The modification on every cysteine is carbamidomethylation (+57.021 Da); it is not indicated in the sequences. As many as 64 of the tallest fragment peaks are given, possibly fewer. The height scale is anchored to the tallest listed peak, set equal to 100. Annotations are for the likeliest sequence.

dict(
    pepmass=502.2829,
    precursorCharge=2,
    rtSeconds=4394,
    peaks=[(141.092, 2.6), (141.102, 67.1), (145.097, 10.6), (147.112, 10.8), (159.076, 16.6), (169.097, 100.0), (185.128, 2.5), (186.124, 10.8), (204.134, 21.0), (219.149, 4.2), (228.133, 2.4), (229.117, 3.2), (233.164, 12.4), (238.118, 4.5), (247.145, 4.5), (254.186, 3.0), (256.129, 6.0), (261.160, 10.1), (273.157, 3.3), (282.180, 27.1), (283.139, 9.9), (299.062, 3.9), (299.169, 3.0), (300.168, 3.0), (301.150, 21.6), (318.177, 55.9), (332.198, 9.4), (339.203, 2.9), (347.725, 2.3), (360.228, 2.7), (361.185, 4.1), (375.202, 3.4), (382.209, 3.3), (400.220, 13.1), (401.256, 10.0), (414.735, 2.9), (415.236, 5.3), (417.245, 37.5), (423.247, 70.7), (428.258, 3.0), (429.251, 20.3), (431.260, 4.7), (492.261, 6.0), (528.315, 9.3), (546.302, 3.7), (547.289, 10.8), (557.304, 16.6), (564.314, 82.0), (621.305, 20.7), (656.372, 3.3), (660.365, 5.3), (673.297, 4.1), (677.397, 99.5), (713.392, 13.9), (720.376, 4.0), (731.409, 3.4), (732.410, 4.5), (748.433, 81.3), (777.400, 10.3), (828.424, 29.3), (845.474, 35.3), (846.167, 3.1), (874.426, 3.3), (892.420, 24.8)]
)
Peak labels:
* 147.112 = y1 +K
* 204.134 = y2 +G
* 318.177 = y3 +N
* 417.245 = y4 +V
* 564.314 = y5 +F
* 677.397 = y6 +I
* 339.203 = y6 2+
* 748.433 = y7 +A
* 423.247 = y8 2+ +P
* 159.076 = b2 +GT
* 256.129 = b3 +P
* 186.124 = y2-H2O
* 300.168 = y3-H2O
* 301.150 = y3-NH3
* 400.220 = y4-NH3
* 547.289 = y5-NH3
* 660.365 = y6-NH3
* 731.409 = y7-NH3
* 414.735 = y8-NH3 2+
* 238.118 = b3-H2O
* 228.133 = a3
* 141.102 = internal PA-CO
* 169.097 = internal PA
* 185.128 = internal AI
* 219.149 = internal FV-CO
* 233.164 = internal IF-CO
* 247.145 = internal FV
* 261.160 = internal IF
* 282.180 = internal PAI
* 332.198 = internal AIF
* 360.228 = internal IFV
* 361.185 = internal FVN
* 429.251 = internal PAIF
* 528.315 = internal PAIFV
Possible peptides:
- GTPAIFVNGK, very strong, 99%
Molecular formula: C46H74N12O13 | Calculated mass: 1002.5498 Da | Cleavages seen: 8 of 9 | Protein match: Fused vitamin K epoxide reductase/thioredoxin (B9G79_08610, A0A1Z3N884) | Position in protein: 373-382

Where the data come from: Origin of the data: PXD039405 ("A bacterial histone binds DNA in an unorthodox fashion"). Sample conditions: organism: Bdellovibrio bacteriovorus; material: cells; extract: whole cell extract; method: Q Exactive, HCD, 120 min gradient. Digestion of the proteins employed trypsin. Fragmented by HCD.